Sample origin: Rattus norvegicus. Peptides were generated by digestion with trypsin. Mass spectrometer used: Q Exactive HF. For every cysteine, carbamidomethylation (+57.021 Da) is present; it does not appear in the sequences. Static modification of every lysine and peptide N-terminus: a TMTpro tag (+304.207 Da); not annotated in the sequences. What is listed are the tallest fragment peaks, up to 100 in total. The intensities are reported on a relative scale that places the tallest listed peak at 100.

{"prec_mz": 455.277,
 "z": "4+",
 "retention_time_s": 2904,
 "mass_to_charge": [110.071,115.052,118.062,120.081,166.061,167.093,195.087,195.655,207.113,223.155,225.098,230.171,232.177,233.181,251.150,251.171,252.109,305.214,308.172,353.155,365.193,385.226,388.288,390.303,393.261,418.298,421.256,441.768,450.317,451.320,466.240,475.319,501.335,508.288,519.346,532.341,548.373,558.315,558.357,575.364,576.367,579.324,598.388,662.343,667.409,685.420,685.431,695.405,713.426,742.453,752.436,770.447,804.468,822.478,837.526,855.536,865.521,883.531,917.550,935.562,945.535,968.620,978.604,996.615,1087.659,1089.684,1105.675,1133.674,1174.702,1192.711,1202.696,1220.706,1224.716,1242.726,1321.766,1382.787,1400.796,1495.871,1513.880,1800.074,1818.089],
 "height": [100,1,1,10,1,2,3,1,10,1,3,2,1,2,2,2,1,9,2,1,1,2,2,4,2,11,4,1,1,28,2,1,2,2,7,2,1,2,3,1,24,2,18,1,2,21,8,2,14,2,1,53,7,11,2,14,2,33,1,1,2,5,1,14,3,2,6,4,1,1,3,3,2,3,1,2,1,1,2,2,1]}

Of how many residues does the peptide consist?
A total of 11 residues.

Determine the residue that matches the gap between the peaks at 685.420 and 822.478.
The observed gap, 137.058, agrees with the residue mass of histidine (H), 137.059.

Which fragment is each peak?
y1 = 451.320, y2 = 598.388, y3 = 685.420, y4 = 822.478, y5 = 935.562, y7 = 1105.675, y8 = 1242.726, y10 = 1400.796, b1 = 418.298, b2 = 519.346, b3 = 576.367, b4 = 713.426, b5 = 770.447, b6 = 883.531, b7 = 996.615, b8 = 1133.674, b9 = 1220.706, y3-H2O = 667.409, y4-H2O = 804.468, y5-H2O = 917.550, y7-H2O = 1087.659, y8-H2O = 1224.716, y10-H2O = 1382.787, b2-H2O = 501.335, b3-H2O = 558.357, b5-H2O = 752.436, b6-H2O = 865.521, b7-H2O = 978.604, b9-H2O = 1202.696, a1 = 390.303, a3 = 548.373, a4 = 685.431, a5 = 742.453, a6 = 855.536, a7 = 968.620, a9 = 1192.711, parent = 1818.089, internal-GH-CO = 167.093, internal-GH = 195.087, internal-IH-CO = 223.155, internal-HS = 225.098, internal-IH = 251.150, internal-GHG = 252.109, internal-HGL = 308.172, internal-TGHG = 353.155, internal-GHGL = 365.193, internal-HGLI = 421.256, Imm-H = 110.071, Imm-F = 120.081, cleaved tag = 305.214

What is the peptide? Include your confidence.
LTGHGLIHSFK [0.99]

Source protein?
Dmx-like 2 (Dmxl2, F1M3W5), residues 2991 to 3001.

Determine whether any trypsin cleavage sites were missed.
There are none.